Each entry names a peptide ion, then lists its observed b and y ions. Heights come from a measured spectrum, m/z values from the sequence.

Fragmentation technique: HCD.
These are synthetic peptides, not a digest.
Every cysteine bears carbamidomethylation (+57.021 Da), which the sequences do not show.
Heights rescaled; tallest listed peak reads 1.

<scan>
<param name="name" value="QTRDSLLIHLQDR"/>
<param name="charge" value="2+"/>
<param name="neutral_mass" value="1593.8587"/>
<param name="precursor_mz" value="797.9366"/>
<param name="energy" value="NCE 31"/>
<productMz>175.119 290.146 386.215 418.204 501.242 531.289 532.796 653.367 668.347 683.383 710.881 781.432 814.442 894.516 927.526 1064.585 1094.632 1209.659 1420.754</productMz>
<RelativeIntensity>1.000 0.048 0.095 0.048 0.238 0.095 0.143 0.095 0.286 0.095 0.095 0.381 0.095 0.095 0.238 0.095 0.333 0.143 0.524</RelativeIntensity>
<ann>"y1" "y2" "b3" "y3" "b4" "y4" "b9 2+" "b11 2+" "y5" "y11 2+" "b12 2+" "y6" "b7" "y7" "b8" "b9" "y9" "y10" "b12"</ann>
</scan>

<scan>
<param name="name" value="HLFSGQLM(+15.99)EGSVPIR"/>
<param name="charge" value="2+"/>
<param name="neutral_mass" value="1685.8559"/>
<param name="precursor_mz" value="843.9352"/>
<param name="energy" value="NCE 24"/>
<productMz>251.150 385.256 398.219 1289.652 1302.615 1436.720</productMz>
<RelativeIntensity>1.000 0.400 0.100 0.200 0.200 0.900</RelativeIntensity>
<ann>"b2" "y3" "b3" "y12" "b12" "y13"</ann>
</scan>

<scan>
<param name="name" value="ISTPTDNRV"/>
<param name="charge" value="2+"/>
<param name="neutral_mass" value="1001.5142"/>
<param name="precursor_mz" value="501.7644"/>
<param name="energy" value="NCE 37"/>
<productMz>118.086 201.123 274.187 351.182 388.230 401.706 503.257 604.305 701.358 802.405 889.437</productMz>
<RelativeIntensity>0.070 0.140 0.070 0.610 0.440 0.070 0.150 0.330 1.000 0.230 0.320</RelativeIntensity>
<ann>"y1" "b2" "y2" "y6 2+" "y3" "y7 2+" "y4" "y5" "y6" "y7" "y8"</ann>
</scan>

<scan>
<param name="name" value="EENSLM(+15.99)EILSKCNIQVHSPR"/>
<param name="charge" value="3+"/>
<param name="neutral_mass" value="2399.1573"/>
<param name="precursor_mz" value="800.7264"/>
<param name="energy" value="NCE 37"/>
<productMz>175.119 180.106 259.092 272.172 359.204 373.135 496.263 555.777 595.331 619.825 663.341 719.883 723.390 776.425 836.474 840.946 914.464 950.517 1110.547 1238.642 1325.674 1438.758</productMz>
<RelativeIntensity>0.398 0.148 0.295 0.489 0.739 0.114 1.000 0.114 0.625 0.193 0.318 0.398 0.807 0.193 0.227 0.227 0.193 0.534 0.739 0.284 0.693 0.352</RelativeIntensity>
<ann>"y1" "y3 2+" "b2" "y2" "y3" "b3" "y4" "y9 2+" "y5" "y10 2+" "y11 2+" "y12 2+" "y6" "y13 2+" "y7" "y14 2+" "y15 2+" "y8" "y9" "y10" "y11" "y12"</ann>
</scan>